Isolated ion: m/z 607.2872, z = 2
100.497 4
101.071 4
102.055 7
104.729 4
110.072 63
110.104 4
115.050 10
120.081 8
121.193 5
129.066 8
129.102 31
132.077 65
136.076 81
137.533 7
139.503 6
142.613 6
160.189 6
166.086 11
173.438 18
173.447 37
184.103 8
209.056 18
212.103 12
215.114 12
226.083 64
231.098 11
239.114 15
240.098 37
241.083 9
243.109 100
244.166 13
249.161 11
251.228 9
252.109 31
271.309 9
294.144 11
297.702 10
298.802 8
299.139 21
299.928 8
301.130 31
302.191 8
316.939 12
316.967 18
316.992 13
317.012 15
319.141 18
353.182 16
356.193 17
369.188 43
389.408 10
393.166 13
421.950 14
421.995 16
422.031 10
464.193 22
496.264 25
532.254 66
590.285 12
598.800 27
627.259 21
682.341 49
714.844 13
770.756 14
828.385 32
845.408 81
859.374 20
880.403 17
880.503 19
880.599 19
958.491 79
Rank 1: NQIYYYHNV
Probability: 95%
Modified residues: none
Molecular formula: C57H76N14O16
Calculated monoisotopic mass: 1212.5564 Da
Precursor error: +2.9 ppm
Matched intensity: 31%
Backbone bonds with an ion: 4 of 8
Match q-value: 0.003
Protein's organism: Homo sapiens
Observed mass: 1212.560 Da
Interpreted peaks:
243.109,b2
136.076,Y immonium
532.254,y4
226.083,b2-NH3
110.072,H immonium
369.188,y3
464.193,int YYH
627.259,int YYYH
356.193,b3
215.114,a2
101.071,Q immonium

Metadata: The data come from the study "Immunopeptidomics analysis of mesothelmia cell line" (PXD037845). Sample origin: Homo sapiens. The samples were not digested with a protease. Which instrument? Orbitrap Fusion.